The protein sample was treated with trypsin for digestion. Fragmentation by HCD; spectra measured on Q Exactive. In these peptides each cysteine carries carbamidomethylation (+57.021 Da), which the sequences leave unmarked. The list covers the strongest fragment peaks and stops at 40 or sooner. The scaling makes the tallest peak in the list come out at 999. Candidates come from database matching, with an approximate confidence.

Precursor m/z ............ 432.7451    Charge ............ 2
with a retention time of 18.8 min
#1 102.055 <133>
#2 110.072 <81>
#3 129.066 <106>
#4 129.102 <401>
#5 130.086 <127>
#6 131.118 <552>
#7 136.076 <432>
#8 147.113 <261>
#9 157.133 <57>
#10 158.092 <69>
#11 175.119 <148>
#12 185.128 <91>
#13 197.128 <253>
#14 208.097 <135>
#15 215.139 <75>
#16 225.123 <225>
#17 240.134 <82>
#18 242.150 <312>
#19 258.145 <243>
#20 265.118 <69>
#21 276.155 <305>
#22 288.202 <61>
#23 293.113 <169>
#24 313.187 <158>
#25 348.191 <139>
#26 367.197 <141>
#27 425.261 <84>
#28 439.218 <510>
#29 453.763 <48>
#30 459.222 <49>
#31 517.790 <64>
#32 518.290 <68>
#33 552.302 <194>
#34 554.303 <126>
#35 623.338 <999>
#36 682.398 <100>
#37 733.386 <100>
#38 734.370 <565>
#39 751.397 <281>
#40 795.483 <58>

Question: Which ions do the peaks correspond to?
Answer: 147.113 [y1 +K], 276.155 [y2 +E], 439.218 [y3 +Y], 552.302 [y4 +L], 623.338 [y5 +A], 751.397 [y6 +Q], 242.150 [b2 +LQ], 313.187 [b3 +A], 129.102 [y1-H2O], 130.086 [y1-NH3], 258.145 [y2-H2O], 733.386 [y6-H2O], 734.370 [y6-NH3], 367.197 [y6-H2O++], 225.123 [b2-NH3], 157.133 [int AL-CO], 185.128 [int AL], 265.118 [int YE-CO], 293.113 [int YE], 348.191 [int ALY], 102.055 [Imm-E], 136.076 [Imm-Y]

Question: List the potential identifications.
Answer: LQALYEK (90%)